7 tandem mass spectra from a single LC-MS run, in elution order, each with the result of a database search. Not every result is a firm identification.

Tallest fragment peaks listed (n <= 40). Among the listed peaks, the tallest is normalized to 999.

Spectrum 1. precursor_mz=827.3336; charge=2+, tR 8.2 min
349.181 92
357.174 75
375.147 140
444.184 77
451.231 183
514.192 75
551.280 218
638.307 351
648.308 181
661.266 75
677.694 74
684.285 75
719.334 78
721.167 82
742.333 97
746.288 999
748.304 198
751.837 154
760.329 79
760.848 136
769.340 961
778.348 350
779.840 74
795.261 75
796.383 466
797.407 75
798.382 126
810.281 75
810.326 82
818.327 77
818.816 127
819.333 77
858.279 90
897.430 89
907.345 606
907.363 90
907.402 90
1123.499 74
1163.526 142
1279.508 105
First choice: TGSESS[Phospho]QTGTSTTSSR (low); else TGSES[Phospho]SQTGTSTTSSR (very low)
Same sequence; the site is what is uncertain.
Organism: Homo sapiens
Assigned peaks (best match): y3 at 349.181, y5 at 551.280, y6 at 638.307, y8 at 796.383, y9 at 897.430, y12 at 1279.508, y14^2+ at 748.304, b4 at 375.147, b8 at 858.279, precursor-98^2+ at 778.348, precursor-18^2+ at 818.327, precursor-17^2+ at 818.816

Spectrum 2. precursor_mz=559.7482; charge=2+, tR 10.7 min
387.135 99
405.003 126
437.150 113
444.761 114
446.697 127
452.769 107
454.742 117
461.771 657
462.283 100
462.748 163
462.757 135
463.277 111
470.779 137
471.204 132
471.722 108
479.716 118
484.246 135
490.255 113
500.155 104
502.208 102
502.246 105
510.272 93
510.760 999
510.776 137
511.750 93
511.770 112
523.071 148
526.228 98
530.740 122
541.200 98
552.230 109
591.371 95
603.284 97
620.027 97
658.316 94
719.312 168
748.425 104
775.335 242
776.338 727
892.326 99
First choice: S[Phospho]RSIS[Phospho]RPR (very low); else S[Phospho]RS[Phospho]ISRPR (very low)
Same sequence; the site is what is uncertain.
Assigned peaks (best match): precursor-98^2+ at 510.760

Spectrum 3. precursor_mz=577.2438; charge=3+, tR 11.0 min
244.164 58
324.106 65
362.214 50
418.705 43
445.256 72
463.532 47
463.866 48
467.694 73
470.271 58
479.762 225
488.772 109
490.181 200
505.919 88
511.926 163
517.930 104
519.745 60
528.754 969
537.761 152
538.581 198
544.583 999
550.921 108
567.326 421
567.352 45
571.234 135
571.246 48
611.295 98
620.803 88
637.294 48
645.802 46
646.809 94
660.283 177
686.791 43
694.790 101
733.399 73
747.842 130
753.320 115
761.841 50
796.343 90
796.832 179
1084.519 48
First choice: HSDSIARS[Phospho]PC[Carbamidomethyl]KS[Phospho]PK (medium); else HSDS[Phospho]IARSPC[Carbamidomethyl]KS[Phospho]PK (very low)
Same sequence; the site is what is uncertain.
Organism: Homo sapiens
Assigned peaks (best match): y2 at 244.164, y6 at 796.343, y12^2+ at 753.320, y13^2+ at 796.832, b8^2+ at 467.694, b11^2+ at 660.283, y11-98^2+ at 646.809, y11-18^2+ at 686.791, y13-98^2+ at 747.842, b8-98^2+ at 418.705, b11-98^2+ at 611.295, b12-98^2+ at 694.790, precursor-98^3+ at 544.583, precursor-18^3+ at 571.234

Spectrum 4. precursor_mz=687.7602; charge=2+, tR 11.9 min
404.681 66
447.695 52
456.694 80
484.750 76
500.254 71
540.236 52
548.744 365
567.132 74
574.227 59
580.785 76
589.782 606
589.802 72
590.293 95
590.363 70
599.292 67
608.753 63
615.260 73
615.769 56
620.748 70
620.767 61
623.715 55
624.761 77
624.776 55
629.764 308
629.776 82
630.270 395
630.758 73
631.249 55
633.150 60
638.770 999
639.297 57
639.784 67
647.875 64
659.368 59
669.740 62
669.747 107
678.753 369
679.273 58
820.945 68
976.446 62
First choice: [Gln->pyro-Glu]-QS[Phospho]PSSSPT[Phospho]RER (very low); else [Gln->pyro-Glu]-QS[Phospho]PSSS[Phospho]PTRER (very low); else [Gln->pyro-Glu]-QS[Phospho]PSS[Phospho]SPTRER (very low)
Same sequence; the site is what is uncertain.
Assigned peaks (best match): y7^2+ at 456.694, y9^2+ at 548.744, y7-18^2+ at 447.695, y9-17^2+ at 540.236, precursor-98^2+ at 638.770, precursor-18^2+ at 678.753

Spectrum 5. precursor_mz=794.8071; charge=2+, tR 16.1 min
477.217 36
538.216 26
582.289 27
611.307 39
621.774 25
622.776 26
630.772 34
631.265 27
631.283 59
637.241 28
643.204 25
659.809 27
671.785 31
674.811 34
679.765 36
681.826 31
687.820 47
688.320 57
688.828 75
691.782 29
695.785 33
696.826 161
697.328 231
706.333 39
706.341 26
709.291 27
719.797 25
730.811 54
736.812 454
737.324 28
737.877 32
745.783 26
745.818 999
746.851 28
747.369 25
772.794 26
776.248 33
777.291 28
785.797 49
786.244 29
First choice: TESGYGS[Phospho]ESS[Phospho]LRR (very low); else TESGYGSES[Phospho]S[Phospho]LRR (very low); else TESGYGS[Phospho]ES[Phospho]SLRR (very low); else TESGY[Phospho]GSESS[Phospho]LRR (very low)
Same sequence; the site is what is uncertain.
Assigned peaks (best match): y4 at 611.307, y11^2+ at 679.765, b5 at 538.216, y8-98^2+ at 477.217, y11-98^2+ at 630.772, precursor-98^2+ at 745.818, precursor-18^2+ at 785.797

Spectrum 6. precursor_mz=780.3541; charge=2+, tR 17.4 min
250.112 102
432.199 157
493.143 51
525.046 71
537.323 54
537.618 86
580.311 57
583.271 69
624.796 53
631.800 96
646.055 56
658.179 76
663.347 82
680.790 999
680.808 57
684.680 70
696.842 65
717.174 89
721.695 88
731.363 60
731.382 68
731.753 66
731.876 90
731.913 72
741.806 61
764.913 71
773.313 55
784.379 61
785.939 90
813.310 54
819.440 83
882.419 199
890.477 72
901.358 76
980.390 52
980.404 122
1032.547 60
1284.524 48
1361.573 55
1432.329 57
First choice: AKPPADPAAAAS[Phospho]PC[Carbamidomethyl]R (fairly high)
Share of listed intensity explained: 48% | Organism: Homo sapiens
Assigned peaks: y3 at 432.199, y9 at 980.404, y13^2+ at 680.790, b6 at 580.311, b9 at 819.440, b10 at 890.477, y9-98 at 882.419, y12-98^2+ at 583.271, y13-98^2+ at 631.800, precursor-98^2+ at 731.363

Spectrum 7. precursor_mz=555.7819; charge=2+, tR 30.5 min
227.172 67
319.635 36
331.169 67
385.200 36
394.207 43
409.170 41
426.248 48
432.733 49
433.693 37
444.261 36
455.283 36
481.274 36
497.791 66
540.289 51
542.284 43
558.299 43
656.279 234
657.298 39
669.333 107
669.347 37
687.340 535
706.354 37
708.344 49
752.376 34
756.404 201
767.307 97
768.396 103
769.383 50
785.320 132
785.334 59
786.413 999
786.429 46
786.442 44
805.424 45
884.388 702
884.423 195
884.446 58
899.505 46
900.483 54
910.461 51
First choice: LIVENLS[Phospho]SR (low); else LIVENLSS[Phospho]R (low)
Same sequence; the site is what is uncertain.
Assigned peaks (best match): y5 at 656.279, y6 at 785.320, y7 at 884.388, b2 at 227.172, b4 at 455.283, y3-98 at 331.169, y4-98 at 444.261, y5-98 at 558.299, y5-18^2+ at 319.635, y6-98 at 687.340, y6-18 at 767.307, y7-98 at 786.413, y7-18^2+ at 433.693, y8-98 at 899.505

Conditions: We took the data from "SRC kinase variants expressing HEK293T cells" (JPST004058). Sample from Homo sapiens. Sample conditions: strain: HEK293T; material: cell lysate; extract: TiO2 phosphopeptide enrichment. Enzymatic digestion was performed using trypsin.